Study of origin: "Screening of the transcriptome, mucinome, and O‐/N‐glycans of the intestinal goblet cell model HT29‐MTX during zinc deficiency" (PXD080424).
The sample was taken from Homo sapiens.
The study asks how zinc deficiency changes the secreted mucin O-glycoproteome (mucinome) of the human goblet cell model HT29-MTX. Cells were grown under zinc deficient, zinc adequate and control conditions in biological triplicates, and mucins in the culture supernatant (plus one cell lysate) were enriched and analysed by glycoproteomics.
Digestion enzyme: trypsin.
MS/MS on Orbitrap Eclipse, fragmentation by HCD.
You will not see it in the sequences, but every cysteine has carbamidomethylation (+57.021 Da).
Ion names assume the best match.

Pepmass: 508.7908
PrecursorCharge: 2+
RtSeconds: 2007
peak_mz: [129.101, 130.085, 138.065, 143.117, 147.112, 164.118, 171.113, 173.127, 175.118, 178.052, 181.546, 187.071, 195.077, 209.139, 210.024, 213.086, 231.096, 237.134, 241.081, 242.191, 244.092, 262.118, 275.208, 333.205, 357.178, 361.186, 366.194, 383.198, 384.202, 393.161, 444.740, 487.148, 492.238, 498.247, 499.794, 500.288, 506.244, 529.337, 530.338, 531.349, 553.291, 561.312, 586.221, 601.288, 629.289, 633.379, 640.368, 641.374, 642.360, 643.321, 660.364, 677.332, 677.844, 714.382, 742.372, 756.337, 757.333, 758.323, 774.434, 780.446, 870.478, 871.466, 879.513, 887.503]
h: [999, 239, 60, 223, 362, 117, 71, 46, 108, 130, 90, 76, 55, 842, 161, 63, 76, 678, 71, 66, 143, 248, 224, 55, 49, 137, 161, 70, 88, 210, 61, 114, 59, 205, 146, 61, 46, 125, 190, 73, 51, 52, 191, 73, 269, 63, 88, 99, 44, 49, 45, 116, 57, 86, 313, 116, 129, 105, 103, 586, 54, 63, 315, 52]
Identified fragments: 129.101 = y1-H2O; 209.139 = a2; 237.134 = b2; 780.446 = y6; 147.112 = y1; 879.513 = y7; 742.372 = b6; 629.289 = b5; 262.118 = int. FN; 130.085 = y1-NH3; 275.208 = y2; 393.161 = int. FNM; 498.247 = b4; 366.194 = b3-H2O; 361.186 = int. VFN; 384.202 = b3; 714.382 = a6; 633.379 = y5; 870.478 = b7; 506.244 = int. FNML
Call: HVFNMLKK
ID confidence: confident
Modifications: none
Molecular formula: C47H77N13O10S
Calculated mass: 1015.5637 Da
Matched intensity: 61%
Protein: Amyloid-beta precursor protein (APP, P05067)
Organism: Homo sapiens
Residues whose order the peaks leave open: none